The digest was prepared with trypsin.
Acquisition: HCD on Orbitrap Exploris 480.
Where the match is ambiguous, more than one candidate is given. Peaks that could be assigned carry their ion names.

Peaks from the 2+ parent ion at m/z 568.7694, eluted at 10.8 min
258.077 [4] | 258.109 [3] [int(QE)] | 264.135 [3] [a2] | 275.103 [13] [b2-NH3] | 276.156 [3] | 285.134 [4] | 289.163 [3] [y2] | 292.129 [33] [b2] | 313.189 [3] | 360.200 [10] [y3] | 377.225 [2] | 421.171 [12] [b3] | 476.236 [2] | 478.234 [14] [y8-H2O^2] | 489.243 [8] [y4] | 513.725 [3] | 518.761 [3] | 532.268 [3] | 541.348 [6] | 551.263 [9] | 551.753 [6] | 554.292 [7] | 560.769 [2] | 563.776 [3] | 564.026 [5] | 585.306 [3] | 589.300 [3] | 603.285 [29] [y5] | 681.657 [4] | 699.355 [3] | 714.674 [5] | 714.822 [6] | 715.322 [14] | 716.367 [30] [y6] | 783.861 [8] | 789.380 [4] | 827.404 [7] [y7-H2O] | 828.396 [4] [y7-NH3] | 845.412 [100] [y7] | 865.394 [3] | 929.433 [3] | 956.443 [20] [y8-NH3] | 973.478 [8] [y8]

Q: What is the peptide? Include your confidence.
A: YQELNEANR
Reliability: confident, 99%

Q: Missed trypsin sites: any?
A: None.

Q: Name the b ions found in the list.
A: b2 and b3.